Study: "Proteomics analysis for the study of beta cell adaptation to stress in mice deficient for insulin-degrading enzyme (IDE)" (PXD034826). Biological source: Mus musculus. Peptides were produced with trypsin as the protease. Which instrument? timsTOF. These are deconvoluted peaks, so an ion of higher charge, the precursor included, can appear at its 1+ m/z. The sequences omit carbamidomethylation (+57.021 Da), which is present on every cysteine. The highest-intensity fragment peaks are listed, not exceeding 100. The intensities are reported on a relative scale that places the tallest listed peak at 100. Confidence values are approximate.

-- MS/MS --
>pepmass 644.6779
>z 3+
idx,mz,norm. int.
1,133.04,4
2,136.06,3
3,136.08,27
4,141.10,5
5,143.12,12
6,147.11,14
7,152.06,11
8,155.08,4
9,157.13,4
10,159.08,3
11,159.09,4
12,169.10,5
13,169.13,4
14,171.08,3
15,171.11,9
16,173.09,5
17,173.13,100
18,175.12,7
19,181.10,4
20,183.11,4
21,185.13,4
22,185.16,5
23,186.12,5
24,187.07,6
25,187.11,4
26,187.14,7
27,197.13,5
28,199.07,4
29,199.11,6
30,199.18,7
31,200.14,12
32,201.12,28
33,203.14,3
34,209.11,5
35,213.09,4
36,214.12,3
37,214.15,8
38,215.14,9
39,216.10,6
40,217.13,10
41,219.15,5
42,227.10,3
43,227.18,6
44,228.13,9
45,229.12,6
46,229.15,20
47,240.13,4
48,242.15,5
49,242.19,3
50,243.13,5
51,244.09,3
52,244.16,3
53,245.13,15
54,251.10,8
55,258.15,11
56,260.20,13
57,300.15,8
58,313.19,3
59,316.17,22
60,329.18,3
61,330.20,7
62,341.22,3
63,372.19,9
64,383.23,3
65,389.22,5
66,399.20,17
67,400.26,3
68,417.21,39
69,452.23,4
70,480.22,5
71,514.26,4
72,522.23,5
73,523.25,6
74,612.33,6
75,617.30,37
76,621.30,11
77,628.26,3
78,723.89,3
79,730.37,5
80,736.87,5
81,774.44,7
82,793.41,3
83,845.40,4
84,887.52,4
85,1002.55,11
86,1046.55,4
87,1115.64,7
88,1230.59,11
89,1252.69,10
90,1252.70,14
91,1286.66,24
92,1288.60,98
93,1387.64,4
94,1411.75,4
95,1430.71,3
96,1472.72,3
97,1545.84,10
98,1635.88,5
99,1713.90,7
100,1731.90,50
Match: SLGEVGHHIDLSGQLELK (confidence 99%)
Mods: none; Chemical formula: C84H138N24O28; Calculated monoisotopic mass: 1931.0112 Da; Precursor mass error: +0.3 ppm; Matched intensity: 30%; Backbone bonds with an ion: 12 of 17; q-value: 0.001; From protein: Cullin-associated NEDD8-dissociated protein 1 (Cand1, Q6ZQ38); Residues: 841-858; Organism: Mus musculus
Assignments: 147.11: y1, 173.13: a2, 183.11: b2-18, 201.12: b2, 240.13: b3-18, 242.19: y2-18, 258.15: b3, 260.20: y2, 300.15: int(LGE), 723.89: y13^2, 774.44: y7, 887.52: y8, 1002.55: y9, 1115.64: y10, 1252.69: y11, 1430.71: b14, 1545.84: y14, 1713.90: y16-18, 1731.90: y16